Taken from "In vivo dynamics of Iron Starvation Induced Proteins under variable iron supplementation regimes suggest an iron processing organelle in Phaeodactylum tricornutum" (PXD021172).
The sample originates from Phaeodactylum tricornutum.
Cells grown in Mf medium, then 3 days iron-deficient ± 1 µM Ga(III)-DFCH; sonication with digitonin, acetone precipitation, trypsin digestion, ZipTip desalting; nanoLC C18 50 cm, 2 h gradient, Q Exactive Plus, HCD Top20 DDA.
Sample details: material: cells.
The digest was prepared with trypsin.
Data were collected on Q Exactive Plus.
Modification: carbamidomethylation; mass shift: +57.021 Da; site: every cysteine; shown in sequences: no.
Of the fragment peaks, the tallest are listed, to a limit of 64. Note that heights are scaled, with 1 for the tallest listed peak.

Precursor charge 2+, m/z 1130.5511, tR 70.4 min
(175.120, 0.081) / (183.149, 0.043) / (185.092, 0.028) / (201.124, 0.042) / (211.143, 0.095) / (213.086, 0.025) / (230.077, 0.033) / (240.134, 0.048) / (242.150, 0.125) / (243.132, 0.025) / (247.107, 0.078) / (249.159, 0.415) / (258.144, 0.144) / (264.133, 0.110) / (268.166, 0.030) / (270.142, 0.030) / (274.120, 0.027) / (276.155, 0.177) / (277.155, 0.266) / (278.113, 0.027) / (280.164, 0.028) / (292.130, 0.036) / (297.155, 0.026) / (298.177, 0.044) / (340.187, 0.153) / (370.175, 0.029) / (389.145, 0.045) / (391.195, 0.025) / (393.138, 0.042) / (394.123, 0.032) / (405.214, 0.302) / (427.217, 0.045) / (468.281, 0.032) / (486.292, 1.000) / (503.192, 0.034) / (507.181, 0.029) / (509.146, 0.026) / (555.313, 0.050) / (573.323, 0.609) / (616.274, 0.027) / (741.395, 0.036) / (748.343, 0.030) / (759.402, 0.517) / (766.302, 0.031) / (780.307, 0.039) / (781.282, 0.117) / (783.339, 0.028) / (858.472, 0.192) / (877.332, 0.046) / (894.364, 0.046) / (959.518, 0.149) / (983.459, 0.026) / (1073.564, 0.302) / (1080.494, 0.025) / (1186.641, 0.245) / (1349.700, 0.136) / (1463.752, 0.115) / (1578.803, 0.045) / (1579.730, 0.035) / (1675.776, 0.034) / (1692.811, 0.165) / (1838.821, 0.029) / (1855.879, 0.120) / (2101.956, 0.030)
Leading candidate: YLQYNDNYLNTVWSPLEK, 99%
Mass error: +1.3 ppm
Explained intensity: 86%
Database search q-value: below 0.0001
Species: Phaeodactylum tricornutum
Residues whose order the peaks leave open: Y1-L2, N5-D6, P15-L16, E17-K18
What each peak is: 183.149 = int PL-CO, 185.092 = int SP, 201.124 = int TV, 211.143 = int PL, 230.077 = int ND, 242.150 = int LQ, 243.132 = int LE, 249.159 = a2, 258.144 = y2-H2O, 264.133 = int QY-CO, 274.120 = int WS, 276.155 = y2, 277.155 = b2, 278.113 = int YN, 280.164 = int SPL-H2O, 292.130 = int QY, 298.177 = int SPL, 340.187 = int PLE, 391.195 = int NYL, 393.138 = int YND, 405.214 = b3, 427.217 = int SPLE, 468.281 = y4-H2O, 486.292 = y4, 507.181 = int YNDN, 555.313 = y5-H2O, 573.323 = y5, 741.395 = y6-H2O, 759.402 = y6, 858.472 = y7, 894.364 = b7-NH3, 959.518 = y8, 983.459 = y16-H2O++, 1073.564 = y9, 1186.641 = y10, 1349.700 = y11, 1463.752 = y12, 1675.776 = y14-NH3, 1692.811 = y14, 1855.879 = y15